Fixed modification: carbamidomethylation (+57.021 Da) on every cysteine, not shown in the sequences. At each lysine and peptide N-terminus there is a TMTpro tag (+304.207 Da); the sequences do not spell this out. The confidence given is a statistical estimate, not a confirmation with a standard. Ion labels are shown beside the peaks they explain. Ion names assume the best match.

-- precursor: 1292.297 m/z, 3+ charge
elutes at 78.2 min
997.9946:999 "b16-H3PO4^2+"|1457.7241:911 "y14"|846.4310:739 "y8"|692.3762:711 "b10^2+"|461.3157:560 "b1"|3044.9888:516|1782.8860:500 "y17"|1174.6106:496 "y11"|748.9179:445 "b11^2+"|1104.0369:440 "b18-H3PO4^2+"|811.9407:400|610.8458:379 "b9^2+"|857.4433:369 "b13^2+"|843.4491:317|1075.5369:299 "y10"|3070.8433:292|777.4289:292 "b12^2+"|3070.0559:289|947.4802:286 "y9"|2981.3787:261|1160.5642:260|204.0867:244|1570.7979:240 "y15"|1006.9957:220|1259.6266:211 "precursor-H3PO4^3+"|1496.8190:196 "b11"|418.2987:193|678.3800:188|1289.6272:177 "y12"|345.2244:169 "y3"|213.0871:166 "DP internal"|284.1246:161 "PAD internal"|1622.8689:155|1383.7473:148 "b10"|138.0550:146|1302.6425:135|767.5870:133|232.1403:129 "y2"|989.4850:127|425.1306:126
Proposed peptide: RPPGVHNSAYIGCPS(ph)DPDLPADVQTPSSTELGR (90%)
PTMs: phosphorylation on S15 | Calculated monoisotopic mass: 3873.8318 Da | Explained intensity: 69% | Cleavages seen: 16 of 32 | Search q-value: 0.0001 | Order not fixed by the main ion series: P2-A9, P14-D16, P17-D18, P20-A21, P26-E30, G32-R33

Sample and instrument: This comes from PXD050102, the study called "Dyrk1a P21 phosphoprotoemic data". Derived from Mus musculus. Experimental condition: material: whole brain; time: postnatal day 21; extract: phosphopeptide immunoaffinity enrichment. Digestion protease: trypsin. Acquisition details: instrument Orbitrap Fusion, fragmentation HCD.